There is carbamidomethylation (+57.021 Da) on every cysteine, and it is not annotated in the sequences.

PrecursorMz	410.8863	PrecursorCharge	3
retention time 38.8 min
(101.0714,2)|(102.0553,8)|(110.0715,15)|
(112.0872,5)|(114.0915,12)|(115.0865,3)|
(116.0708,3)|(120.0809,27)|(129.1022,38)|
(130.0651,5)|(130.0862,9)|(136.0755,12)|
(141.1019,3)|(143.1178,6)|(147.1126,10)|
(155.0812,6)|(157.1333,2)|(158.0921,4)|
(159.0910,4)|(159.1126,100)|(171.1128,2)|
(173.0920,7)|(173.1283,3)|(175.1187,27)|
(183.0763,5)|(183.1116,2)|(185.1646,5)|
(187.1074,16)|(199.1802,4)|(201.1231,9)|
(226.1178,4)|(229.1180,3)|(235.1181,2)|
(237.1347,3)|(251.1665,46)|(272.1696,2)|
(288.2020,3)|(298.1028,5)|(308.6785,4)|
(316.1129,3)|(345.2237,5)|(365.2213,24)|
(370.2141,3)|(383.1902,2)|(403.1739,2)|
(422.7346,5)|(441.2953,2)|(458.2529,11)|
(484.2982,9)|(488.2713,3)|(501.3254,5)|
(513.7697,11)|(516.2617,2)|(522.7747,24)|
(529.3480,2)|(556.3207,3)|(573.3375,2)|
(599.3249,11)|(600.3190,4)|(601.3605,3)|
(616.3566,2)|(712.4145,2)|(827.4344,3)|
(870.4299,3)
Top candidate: SVEADIN(deam)GLRR - 0.99
PTMs: deamidation on N7; Formula: C50H87N17O19; Precursor neutral mass: 1229.637 Da
Marked peaks: 102.0553 is immonium E, 112.0872 is immonium R-17, 143.1178 is internal GL-28, 158.0921 is y1-17, 159.1126 is a2, 171.1128 is internal GL, 175.1187 is y1, 187.1074 is b2, 201.1231 is internal VE-28, 229.1180 is internal VE, 251.1665 is y4^2, 298.1028 is internal EAD-18, 308.6785 is y5^2, 316.1129 is internal EAD, 365.2213 is y6^2, 422.7346 is y7^2, 458.2529 is y8^2, 484.2982 is y4-17, 501.3254 is y4, 513.7697 is y9-18^2, 522.7747 is y9^2, 599.3249 is y5-17, 616.3566 is y5, 712.4145 is y6-17, 827.4344 is y7-17

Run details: The sample was taken from Homo sapiens. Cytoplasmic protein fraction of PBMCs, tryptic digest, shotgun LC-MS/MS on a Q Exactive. Sample conditions: material: peripheral blood mononuclear cells; treatment: inflammatory stimulation plus dexamethasone; extract: cytoplasmic proteins. These are HCD spectra.